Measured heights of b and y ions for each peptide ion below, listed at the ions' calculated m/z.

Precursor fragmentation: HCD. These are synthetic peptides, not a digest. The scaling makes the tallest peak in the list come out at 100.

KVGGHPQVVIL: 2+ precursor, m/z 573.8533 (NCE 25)
451.764 = 100% (b9^2+)
508.306 = 95% (b10^2+)
902.521 = 38% (b9)
402.230 = 28% (b8^2+)
245.186 = 24% (y2)
479.272 = 11% (b5)
803.452 = 10% (b8)
1015.605 = 5% (b10)
668.434 = 5% (y6)
352.696 = 4% (b7^2+)
919.536 = 4% (y9)
132.102 = 3% (y1)
704.384 = 3% (b7)
1018.604 = 3% (y10)
344.254 = 2% (y3)
228.171 = 1% (b2)
342.214 = 1% (b4)
443.323 = 1% (y4)
576.325 = 1% (b6)
285.192 = 1% (b3)

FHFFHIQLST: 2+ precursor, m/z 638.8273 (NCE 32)
479.240 = 100% (b7^2+)
285.135 = 82% (b2)
432.203 = 44% (b3)
716.330 = 37% (b5)
829.414 = 34% (b6)
957.473 = 20% (b7)
358.669 = 16% (b5^2+)
207.098 = 16% (y2)
535.782 = 15% (b8^2+)
415.211 = 12% (b6^2+)
579.271 = 10% (b4)
992.520 = 9% (y8)
120.066 = 8% (y1)
496.764 = 5% (y8^2+)
1070.557 = 5% (b8)
448.240 = 5% (y4)
565.293 = 4% (y9^2+)
698.383 = 4% (y6)
845.452 = 3% (y7)
320.182 = 2% (y3)
561.324 = 1% (y5)
1129.579 = 1% (y9)
1157.589 = 1% (b9)

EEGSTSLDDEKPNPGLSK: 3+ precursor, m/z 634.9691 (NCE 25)
700.357 = 100% (y13^2+)
750.881 = 80% (y14^2+)
822.907 = 77% (y16^2+)
656.841 = 47% (y12^2+)
600.299 = 39% (y11^2+)
712.399 = 20% (y7)
794.397 = 15% (y15^2+)
542.785 = 13% (y10^2+)
259.092 = 12% (b2)
485.272 = 8% (y9^2+)
234.145 = 5% (y2)
887.429 = 4% (y17^2+)
420.751 = 3% (y8^2+)
356.703 = 3% (y7^2+)
501.303 = 3% (y5)
147.113 = 2% (y1)
840.494 = 2% (y8)
1199.590 = 2% (y11)
969.536 = 1% (y9)
316.114 = 1% (b3)
403.146 = 1% (b4)

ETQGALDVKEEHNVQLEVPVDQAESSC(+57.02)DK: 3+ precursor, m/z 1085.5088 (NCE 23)
1235.521 = 100% (y11)
1010.503 = 76% (b18^2+)
960.969 = 49% (b17^2+)
896.447 = 20% (b16^2+)
839.905 = 20% (b15^2+)
1334.589 = 15% (y12)
775.876 = 14% (b14^2+)
1463.632 = 12% (y13)
618.264 = 10% (y11^2+)
726.342 = 9% (b13^2+)
1328.114 = 9% (y23^2+)
1270.600 = 8% (y22^2+)
1576.716 = 8% (y14)
669.320 = 7% (b12^2+)
924.373 = 6% (y8)
1039.400 = 6% (y9)
1221.066 = 6% (y21^2+)
487.215 = 6% (b5)
1384.656 = 5% (y24^2+)
1704.775 = 5% (y15)
596.234 = 5% (y5)
1337.633 = 5% (b12)
1448.685 = 5% (y26^2+)
814.394 = 4% (b8)
1166.077 = 4% (b21^2+)
715.326 = 4% (b7)
1092.497 = 4% (y19^2+)
359.156 = 4% (b3)
1027.976 = 4% (y18^2+)
600.299 = 4% (b6)
1138.468 = 3% (y10)
796.314 = 3% (y7)
1071.532 = 3% (b10)
1265.625 = 3% (b23^2+)
509.202 = 3% (y4)

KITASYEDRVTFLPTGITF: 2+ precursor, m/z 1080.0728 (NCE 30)
635.340 = 100% (y6)
890.467 = 57% (b16^2+)
947.009 = 54% (b17^2+)
762.906 = 44% (b13^2+)
267.134 = 33% (y2)
997.533 = 20% (b18^2+)
748.424 = 17% (y7)
861.957 = 15% (b15^2+)
706.364 = 14% (b12^2+)
1524.806 = 14% (b13)
811.433 = 12% (b14^2+)
242.186 = 10% (b2)
1411.722 = 8% (b12)
1264.653 = 7% (b11)
1163.605 = 7% (b10)
414.271 = 7% (b4)
908.436 = 6% (b8)
166.086 = 6% (y1)
343.234 = 6% (b3)
1251.710 = 5% (y11)
1064.537 = 5% (b9)
501.303 = 4% (b5)
632.830 = 4% (b11^2+)
664.366 = 4% (b6)
1366.737 = 3% (y12)
793.409 = 3% (b7)
538.287 = 2% (y5)
895.492 = 1% (y8)
380.218 = 1% (y3)
437.239 = 1% (y4)
996.540 = 1% (y9)

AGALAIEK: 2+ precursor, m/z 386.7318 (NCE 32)
460.277 = 100% (y4)
129.066 = 80% (b2)
276.155 = 74% (y2)
313.187 = 66% (b4)
701.419 = 63% (y7)
389.239 = 54% (y3)
573.361 = 53% (y5)
200.103 = 43% (b3)
147.113 = 35% (y1)
644.398 = 31% (y6)
287.184 = 6% (y5^2+)
384.224 = 3% (b5)

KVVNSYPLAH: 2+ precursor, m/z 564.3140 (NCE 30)
156.077 = 100% (y1)
900.457 = 50% (y8)
437.251 = 47% (y4)
227.114 = 33% (y2)
972.551 = 30% (b9)
801.389 = 24% (y7)
691.377 = 15% (b6)
999.526 = 15% (y9)
687.346 = 14% (y6)
228.171 = 13% (b2)
600.314 = 10% (y5)
327.239 = 9% (b3)
340.198 = 3% (y3)
394.719 = 3% (b7^2+)
528.314 = 3% (b5)
441.282 = 2% (b4)
788.430 = 2% (b7)

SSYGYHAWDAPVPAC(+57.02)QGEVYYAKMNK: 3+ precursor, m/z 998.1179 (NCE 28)
829.887 = 100% (y14^2+)
1334.580 = 78% (b12)
1138.459 = 67% (b10)
1202.587 = 36% (y10)
1658.766 = 25% (y14)
1067.422 = 22% (b9)
766.315 = 21% (b7)
618.259 = 18% (b11^2+)
952.395 = 17% (b8)
917.455 = 16% (y7)
392.196 = 15% (y3)
591.328 = 15% (y5)
745.842 = 14% (y12^2+)
754.392 = 14% (y6)
667.794 = 12% (b12^2+)
1490.677 = 12% (y12)
261.156 = 9% (y2)
147.113 = 4% (y1)

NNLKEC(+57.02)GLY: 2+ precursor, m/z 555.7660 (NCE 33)
182.081 = 100% (y1)
229.093 = 38% (b2)
816.367 = 29% (b7)
769.355 = 20% (y6)
342.177 = 17% (b3)
882.439 = 14% (y7)
929.451 = 10% (b8)
295.165 = 9% (y2)
599.315 = 4% (b5)
512.217 = 3% (y4)
759.345 = 3% (b6)
408.687 = 2% (b7^2+)

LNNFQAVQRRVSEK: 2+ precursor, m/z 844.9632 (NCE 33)
771.910 = 100% (b13^2+)
228.134 = 63% (b2)
342.177 = 53% (b3)
614.339 = 44% (b10^2+)
147.113 = 33% (y1)
363.187 = 32% (y3)
707.389 = 31% (b12^2+)
731.400 = 17% (y12^2+)
600.844 = 17% (y10^2+)
788.421 = 15% (y13^2+)
1071.569 = 15% (b9)

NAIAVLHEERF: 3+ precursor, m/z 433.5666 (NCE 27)
500.764 = 100% (y8^2+)
557.306 = 45% (y9^2+)
415.711 = 43% (y6^2+)
717.331 = 31% (y5)
359.169 = 26% (y5^2+)
465.246 = 25% (y7^2+)
830.416 = 22% (y6)
580.273 = 19% (y4)
186.087 = 16% (b2)
166.086 = 12% (y1)
592.825 = 11% (y10^2+)
451.230 = 7% (y3)
299.171 = 6% (b3)
929.484 = 6% (y7)
1000.521 = 4% (y8)
567.307 = 2% (b10^2+)
322.187 = 2% (y2)

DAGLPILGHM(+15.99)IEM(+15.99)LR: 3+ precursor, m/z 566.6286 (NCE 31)
671.354 = 100% (y11^2+)
244.093 = 62% (b3)
187.071 = 22% (b2)
756.407 = 14% (y13^2+)
567.314 = 9% (b6)
357.177 = 8% (b4)
622.828 = 7% (y10^2+)
1018.481 = 5% (y8)
509.744 = 5% (y8^2+)
481.233 = 5% (y7^2+)
175.119 = 4% (y1)
824.400 = 3% (y6)
1131.565 = 3% (y9)
677.365 = 3% (y5)
961.459 = 3% (y7)
727.897 = 2% (y12^2+)
564.281 = 2% (y4)
435.238 = 2% (y3)
288.203 = 1% (y2)
454.230 = 1% (b5)
412.704 = 1% (y6^2+)